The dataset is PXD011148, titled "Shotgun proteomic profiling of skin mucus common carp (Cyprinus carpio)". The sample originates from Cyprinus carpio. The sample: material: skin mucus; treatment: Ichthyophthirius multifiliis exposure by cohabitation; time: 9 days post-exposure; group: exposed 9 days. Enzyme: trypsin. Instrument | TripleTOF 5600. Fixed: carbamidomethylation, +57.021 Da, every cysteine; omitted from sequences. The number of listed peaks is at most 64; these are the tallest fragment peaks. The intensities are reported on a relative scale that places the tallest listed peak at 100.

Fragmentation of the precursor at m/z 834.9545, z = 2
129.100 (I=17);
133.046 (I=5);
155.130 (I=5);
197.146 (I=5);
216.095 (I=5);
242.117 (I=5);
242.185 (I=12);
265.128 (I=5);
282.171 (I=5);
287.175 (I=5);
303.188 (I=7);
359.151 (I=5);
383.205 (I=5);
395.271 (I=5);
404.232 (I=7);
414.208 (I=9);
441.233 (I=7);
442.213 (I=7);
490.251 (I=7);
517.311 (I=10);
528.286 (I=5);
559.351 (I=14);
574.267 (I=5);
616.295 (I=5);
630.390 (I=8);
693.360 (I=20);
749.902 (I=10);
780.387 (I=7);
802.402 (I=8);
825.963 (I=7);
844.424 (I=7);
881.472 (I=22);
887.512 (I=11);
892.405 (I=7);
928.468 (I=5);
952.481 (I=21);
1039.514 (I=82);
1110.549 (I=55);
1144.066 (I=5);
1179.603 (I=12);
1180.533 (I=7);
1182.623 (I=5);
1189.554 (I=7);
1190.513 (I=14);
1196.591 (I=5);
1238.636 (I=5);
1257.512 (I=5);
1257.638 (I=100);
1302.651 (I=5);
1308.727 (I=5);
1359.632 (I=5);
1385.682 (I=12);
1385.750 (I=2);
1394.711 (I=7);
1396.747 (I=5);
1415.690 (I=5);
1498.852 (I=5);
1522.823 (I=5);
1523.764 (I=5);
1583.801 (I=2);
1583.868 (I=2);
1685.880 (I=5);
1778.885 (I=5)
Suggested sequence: AVLKFASATGATTFAGR, 99%
Modifications: none; Elemental formula: C75H121N21O22; Monoisotopic mass: 1667.8995 Da; Matched intensity: 52%; Bond coverage: 8 of 16; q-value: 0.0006; Measured neutral mass: 1667.894 Da
Peaks accounted for:
780.387 y8
441.233 y9++
952.481 y10
1039.514 y11
1110.549 y12
1257.638 y13
693.360 y14++
749.902 y15++
559.351 b5
630.390 b6
395.271 b4-NH3
825.963 precursor-H2O++
242.185 int LK